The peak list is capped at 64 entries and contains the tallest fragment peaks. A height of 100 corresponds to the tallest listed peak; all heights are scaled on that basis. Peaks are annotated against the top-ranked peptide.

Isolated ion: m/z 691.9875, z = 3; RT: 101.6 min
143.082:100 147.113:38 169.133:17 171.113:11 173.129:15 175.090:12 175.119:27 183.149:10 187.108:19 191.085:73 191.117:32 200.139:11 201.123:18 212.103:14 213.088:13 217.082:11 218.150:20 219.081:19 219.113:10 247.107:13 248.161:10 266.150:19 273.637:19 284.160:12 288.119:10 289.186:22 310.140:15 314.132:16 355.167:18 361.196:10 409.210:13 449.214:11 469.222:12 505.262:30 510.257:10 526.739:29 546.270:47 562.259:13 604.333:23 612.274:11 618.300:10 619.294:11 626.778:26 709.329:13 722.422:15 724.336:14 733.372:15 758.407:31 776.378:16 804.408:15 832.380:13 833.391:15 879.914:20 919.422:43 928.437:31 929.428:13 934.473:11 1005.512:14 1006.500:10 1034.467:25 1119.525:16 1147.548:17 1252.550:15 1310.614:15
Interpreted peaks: 147.113 y1 +K, 218.150 y2 +A, 289.186 y3 +A, 505.262 y5 +SE, 604.333 y6 +V, 733.372 y7 +E, 804.408 y8 +A, 1034.467 y10 +DD, 1147.548 y11 +L, 1310.614 y12 +Y, 724.336 y13 2+ +H, 879.914 y16 2+ +PDV, 928.437 y17 2+ +P, 619.294 y17 3+, 219.081 b2 +SM, 200.139 y2-H2O, 201.123 y2-NH3, 626.778 b11-H2O 2+, 191.085 a2, 288.119 int SEA, 310.140 int PPD, 409.210 int PPDV, 449.214 int PDVH, 546.270 int PPDVH, 612.274 int PDVHY, 709.329 int PPDVHY
Peptide: SMPPDVHYLDDAEVSEAAK - 0.99
PTMs: none; Monoisotopic mass: 2072.9361 Da; Mass error: +2.2 ppm; Intensity explained: 45%; Bonds covered: 13 of 18; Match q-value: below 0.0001; Protein match: Clustered mitochondria protein homolog (clu-1, P34466); Species: Caenorhabditis elegans; Precursor neutral mass: 2072.941 Da; Stretches of unproven order: S1-M2, P4-V6, S15-E16

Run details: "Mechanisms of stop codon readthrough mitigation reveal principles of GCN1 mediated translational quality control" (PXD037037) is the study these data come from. Organisms in this study: Caenorhabditis elegans and Homo sapiens. Protein digestion was performed with trypsin. Fragmentation was carried out by HCD, with Q Exactive HF as the instrument.